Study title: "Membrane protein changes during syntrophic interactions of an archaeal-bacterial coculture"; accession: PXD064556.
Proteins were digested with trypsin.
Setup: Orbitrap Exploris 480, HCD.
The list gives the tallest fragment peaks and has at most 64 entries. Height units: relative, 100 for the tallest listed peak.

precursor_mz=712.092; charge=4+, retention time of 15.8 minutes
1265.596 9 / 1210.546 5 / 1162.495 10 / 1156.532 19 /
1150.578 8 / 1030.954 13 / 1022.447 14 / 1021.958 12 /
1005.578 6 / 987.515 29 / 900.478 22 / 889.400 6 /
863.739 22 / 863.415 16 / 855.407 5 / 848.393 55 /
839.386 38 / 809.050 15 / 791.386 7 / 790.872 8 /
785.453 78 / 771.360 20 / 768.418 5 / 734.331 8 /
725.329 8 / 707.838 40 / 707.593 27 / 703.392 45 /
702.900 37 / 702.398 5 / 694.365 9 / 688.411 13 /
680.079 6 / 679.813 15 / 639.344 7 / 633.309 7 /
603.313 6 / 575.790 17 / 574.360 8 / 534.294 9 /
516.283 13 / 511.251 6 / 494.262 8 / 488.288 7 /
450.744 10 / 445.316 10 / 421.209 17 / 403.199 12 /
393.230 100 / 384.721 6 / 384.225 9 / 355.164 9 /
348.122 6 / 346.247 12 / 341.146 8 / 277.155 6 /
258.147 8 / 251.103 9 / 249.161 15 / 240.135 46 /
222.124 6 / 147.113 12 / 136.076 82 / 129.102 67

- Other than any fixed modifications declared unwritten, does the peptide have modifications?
  Modifications to report: none.

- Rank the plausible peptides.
  EKYLSGENSKEDSLDYSDPNEVAKK [99%]

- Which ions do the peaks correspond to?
  - 393.230: y(7)^2+
- 136.076: imm. Y
- 785.453: y(7)
- 129.102: y(1)-H2O
- 848.393: b(15)^2+
- 240.135: b(2)-H2O
- 707.838: prec-NH3^4+
- 839.386: b(15)-H2O^2+
- 987.515: y(9)
- 707.593: prec-H2O^4+
- 900.478: y(8)
- 771.360: y(21)^3+
- 1156.532: y(21)^2+
- 421.209: b(3)
- 575.790: y(10)^2+
- 863.415: y(23)^3+
- 809.050: y(22)^3+
- 249.161: internal YL-CO
- 1022.447: b(18)-NH3^2+
- 516.283: b(4)-H2O
- 688.411: y(6)
- 1030.954: b(18)^2+
- 1021.958: b(18)-H2O^2+
- 346.247: y(3)
- 147.113: y(1)
- 403.199: b(3)-H2O
- 450.744: y(8)^2+
- 445.316: y(4)
- 1265.596: b(11)
- 251.103: internal YS
- 384.225: y(7)-H2O^2+
- 534.294: b(4)
- 341.146: internal PNE
- 1150.578: y(10)
- 574.360: y(5)
- 258.147: b(2)
- 725.329: b(13)-H2O^2+
- 494.262: y(9)^2+
- 734.331: b(13)^2+
- 790.872: b(14)^2+
- 633.309: b(11)^2+
- 639.344: internal PNEVAK
- 277.155: internal YL
- 511.251: internal PNEVA
- 384.721: y(7)-NH3^2+
- 603.313: b(5)-H2O
- 768.418: y(7)-NH3
- 855.407: y(15)^2+

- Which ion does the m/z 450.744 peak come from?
  At m/z 450.744: y(8)^2+, corresponding to the last 8 residues (DPNEVAKK), charge 2+.

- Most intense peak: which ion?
  What appears at m/z 393.230 is y(7)^2+, namely the last 7 residues (PNEVAKK), charge 2+.